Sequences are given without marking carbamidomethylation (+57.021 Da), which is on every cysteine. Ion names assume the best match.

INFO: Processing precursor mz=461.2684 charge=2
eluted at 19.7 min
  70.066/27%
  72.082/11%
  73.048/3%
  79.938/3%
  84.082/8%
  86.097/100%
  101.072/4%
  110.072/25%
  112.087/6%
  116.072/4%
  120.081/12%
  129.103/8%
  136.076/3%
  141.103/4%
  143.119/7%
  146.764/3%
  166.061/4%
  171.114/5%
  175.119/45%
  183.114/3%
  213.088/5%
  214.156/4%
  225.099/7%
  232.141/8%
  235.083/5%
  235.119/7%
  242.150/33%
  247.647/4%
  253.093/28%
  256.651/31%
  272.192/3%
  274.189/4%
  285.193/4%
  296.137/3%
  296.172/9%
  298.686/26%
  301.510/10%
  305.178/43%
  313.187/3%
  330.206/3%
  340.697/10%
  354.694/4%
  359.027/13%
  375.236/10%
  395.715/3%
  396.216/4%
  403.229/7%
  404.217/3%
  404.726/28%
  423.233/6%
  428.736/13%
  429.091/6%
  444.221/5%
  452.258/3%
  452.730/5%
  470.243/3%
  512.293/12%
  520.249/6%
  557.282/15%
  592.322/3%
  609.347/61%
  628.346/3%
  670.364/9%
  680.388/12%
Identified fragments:
175.119,y1
274.189,y2
375.236,y3
512.293,y4
256.651,y4(2+)
609.347,y5
305.178,y5(2+)
680.388,y6
340.697,y6(2+)
242.150,b3
313.187,b4
247.647,y4-H2O(2+)
592.322,y5-NH3
296.172,y5-H2O(2+)
101.072,a2
214.156,a3
285.193,a4
452.258,p-H2O(2+)
143.119,internal-GI-CO
171.114,internal-GI
235.119,internal-PH
70.066,imm(P)
72.082,imm(V)
86.097,imm(L/I)
110.072,imm(H)
112.087,imm(R-NH3)
Possible sequences:
1. AGIAPHTVR, probability 99%
PTMs: none; Monoisotopic mass: 920.5192 Da; Explained intensity: 63%; Backbone bonds with an ion: 6 of 8; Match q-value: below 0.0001; Measured neutral mass: 920.522 Da; Order taken from the database: A1-I3

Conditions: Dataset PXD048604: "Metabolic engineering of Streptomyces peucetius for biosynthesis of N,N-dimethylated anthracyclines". The origin of the sample is Streptomyces peucetius subsp. caesius. The industrial Streptomyces peucetius strain G001 was engineered with aclarubicin and rhodomycin pathway genes and a dnrS deletion to produce N,N-dimethylated anthracyclines. Label-free quantitative proteomics of the engineered strain MAG304, grown in E1 medium and harvested after 2, 3 or 4 days, was used to check whether the P450 DoxA is abundant enough. Protease for the digest: trypsin. Instrument: Q Exactive HF, HCD.